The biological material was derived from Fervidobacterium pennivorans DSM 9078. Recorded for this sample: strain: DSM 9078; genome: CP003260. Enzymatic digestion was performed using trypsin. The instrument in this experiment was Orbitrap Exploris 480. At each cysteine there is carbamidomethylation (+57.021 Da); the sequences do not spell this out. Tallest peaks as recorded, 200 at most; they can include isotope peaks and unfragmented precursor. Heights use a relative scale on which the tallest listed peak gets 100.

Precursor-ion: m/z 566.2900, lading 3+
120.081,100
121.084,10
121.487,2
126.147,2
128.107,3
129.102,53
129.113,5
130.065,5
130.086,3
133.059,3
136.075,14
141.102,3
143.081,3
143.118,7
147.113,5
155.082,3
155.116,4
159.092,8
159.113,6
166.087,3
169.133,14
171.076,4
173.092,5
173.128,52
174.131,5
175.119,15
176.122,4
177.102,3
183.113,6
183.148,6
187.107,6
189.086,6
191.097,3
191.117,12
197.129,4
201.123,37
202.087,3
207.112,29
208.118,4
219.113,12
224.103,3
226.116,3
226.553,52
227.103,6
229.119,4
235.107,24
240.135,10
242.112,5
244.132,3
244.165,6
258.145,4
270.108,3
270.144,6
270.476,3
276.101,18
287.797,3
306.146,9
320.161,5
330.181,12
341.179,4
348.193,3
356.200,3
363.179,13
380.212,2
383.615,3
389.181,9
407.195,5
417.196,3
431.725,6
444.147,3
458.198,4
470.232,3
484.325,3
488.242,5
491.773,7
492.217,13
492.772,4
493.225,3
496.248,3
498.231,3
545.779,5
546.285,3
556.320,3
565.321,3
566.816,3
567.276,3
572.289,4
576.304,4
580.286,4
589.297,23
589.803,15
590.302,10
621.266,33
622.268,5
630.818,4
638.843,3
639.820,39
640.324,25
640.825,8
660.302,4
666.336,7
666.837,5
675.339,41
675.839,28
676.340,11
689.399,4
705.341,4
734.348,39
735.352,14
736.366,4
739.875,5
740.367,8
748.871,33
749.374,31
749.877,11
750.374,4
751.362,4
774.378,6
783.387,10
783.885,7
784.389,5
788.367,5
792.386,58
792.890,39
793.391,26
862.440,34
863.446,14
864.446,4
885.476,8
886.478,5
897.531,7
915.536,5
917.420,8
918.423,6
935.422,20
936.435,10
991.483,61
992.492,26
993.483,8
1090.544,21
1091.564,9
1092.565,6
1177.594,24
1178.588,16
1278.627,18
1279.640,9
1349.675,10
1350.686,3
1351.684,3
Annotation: {"175.12": "y1+", "363.18": "y3+", "492.22": "y4+", "621.27": "y5+", "734.35": "y6+", "862.44": "y7+", "431.73": "y7++", "991.48": "y8+", "496.25": "y8++", "1090.54": "y9+", "545.78": "y9++", "1177.59": "y10+", "589.30": "y10++", "1278.63": "y11+", "639.82": "y11++", "1349.68": "y12+", "675.34": "y12++", "748.87": "y13++", "792.39": "y14++", "201.12": "b2+", "348.19": "b3+", "580.29": "y10-H2O++", "630.82": "y11-H2O++", "666.34": "y12-H2O++", "739.88": "y13-H2O++", "740.37": "y13-NH3++", "783.39": "y14-H2O++", "183.11": "b2-H2O+", "330.18": "b3-H2O+", "173.13": "a2+", "155.08": "AT-H2O internal", "159.11": "SV-CO internal", "171.08": "TS-H2O internal", "173.09": "AT internal", "187.11": "SV internal", "189.09": "TS internal", "191.12": "FA-CO internal", "207.11": "SF-CO internal", "219.11": "FA internal", "229.12": "VE internal", "235.11": "SF internal", "240.14": "EK-H2O internal", "258.15": "EK internal", "306.15": "SFA internal", "320.16": "FAT internal", "417.20": "TSVE internal", "120.08": "imm(F)", "129.11": "imm(R)", "121.08": "imm(F) 13C", "174.13": "a2+ 13C", "176.12": "y1+ 13C", "208.12": "SF-CO internal 13C", "493.23": "y4+ 13C", "546.29": "y9++ 13C", "589.80": "y10++ 13C", "590.30": "y10++ 13C2", "622.27": "y5+ 13C", "640.32": "y11++ 13C", "640.83": "y11++ 13C2", "666.84": "y12-H2O++ 13C", "675.84": "y12++ 13C", "676.34": "y12++ 13C2", "735.35": "y6+ 13C", "749.37": "y13++ 13C", "749.88": "y13++ 13C2", "750.37": "y13++ 13C3", "783.89": "y14-H2O++ 13C", "784.39": "y14-H2O++ 13C2", "792.89": "y14++ 13C", "793.39": "y14++ 13C2", "863.45": "y7+ 13C", "864.45": "y7+ 13C2", "992.49": "y8+ 13C", "1178.59": "y10+ 13C", "1279.64": "y11+ 13C", "1350.69": "y12+ 13C", "1351.68": "y12+ 13C2"}
Proposed sequence: ISFATSVEKIEEGMR
How sure: near certain, 99%
Modified residues: none | Elemental formula: C73H121N19O25S | Intensity explained: 72% | Cleavages seen: 13 of 14 | From protein: Aspartate/tyrosine/aromatic aminotransferase (Ferpe_1083, H9UCE5) | Precursor neutral mass: 1695.848 Da | Order taken from the database: G13-M14